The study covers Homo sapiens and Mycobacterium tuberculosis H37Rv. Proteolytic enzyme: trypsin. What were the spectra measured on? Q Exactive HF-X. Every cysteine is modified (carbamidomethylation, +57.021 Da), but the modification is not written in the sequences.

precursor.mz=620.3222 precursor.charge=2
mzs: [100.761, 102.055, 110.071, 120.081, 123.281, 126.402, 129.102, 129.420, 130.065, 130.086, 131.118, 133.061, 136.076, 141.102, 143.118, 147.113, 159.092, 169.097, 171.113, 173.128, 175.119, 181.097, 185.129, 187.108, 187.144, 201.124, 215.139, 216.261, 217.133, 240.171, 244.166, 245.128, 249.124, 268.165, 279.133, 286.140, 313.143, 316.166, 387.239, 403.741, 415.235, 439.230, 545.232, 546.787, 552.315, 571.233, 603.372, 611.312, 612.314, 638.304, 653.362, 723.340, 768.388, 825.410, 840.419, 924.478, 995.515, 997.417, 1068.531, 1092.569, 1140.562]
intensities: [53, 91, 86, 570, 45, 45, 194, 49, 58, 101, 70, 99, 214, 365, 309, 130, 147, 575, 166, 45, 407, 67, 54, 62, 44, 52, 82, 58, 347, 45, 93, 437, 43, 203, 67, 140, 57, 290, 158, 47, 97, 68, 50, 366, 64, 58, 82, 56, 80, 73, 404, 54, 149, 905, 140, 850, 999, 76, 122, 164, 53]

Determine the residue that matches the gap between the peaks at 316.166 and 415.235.
The peaks are 99.069 apart, matching valine (V) with residue mass 99.068.

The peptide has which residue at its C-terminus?
That is arginine (R).

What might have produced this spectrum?
#1 FPAVGDTLYTR, 0.99

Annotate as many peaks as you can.
175.119 -> y1 +R, 439.230 -> y3 +YT, 552.315 -> y4 +L, 653.362 -> y5 +T, 768.388 -> y6 +D, 825.410 -> y7 +G, 924.478 -> y8 +V, 995.515 -> y9 +A, 1092.569 -> y10 +P, 546.787 -> y10^2+, 245.128 -> b2 +FP, 316.166 -> b3 +A, 415.235 -> b4 +V, 217.133 -> a2, 387.239 -> a4, 611.312 -> precursor-18^2+, 141.102 -> internal-PA-28, 143.118 -> internal-AV-28, 169.097 -> internal-PA, 171.113 -> internal-AV, 187.144 -> internal-TL-28, 215.139 -> internal-TL, 268.165 -> internal-PAV, 120.081 -> imm. F, 136.076 -> imm. Y

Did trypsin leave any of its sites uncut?
No, none.

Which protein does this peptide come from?
Double hotdog hydratase (Rv0216, I6Y340, Mycobacterium tuberculosis), residues 102 to 112.

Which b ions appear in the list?
b2, b3 and b4.

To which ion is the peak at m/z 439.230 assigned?
The annotation at m/z 439.230 is y3, which stands for the last 3 residues (YTR), charge 1+.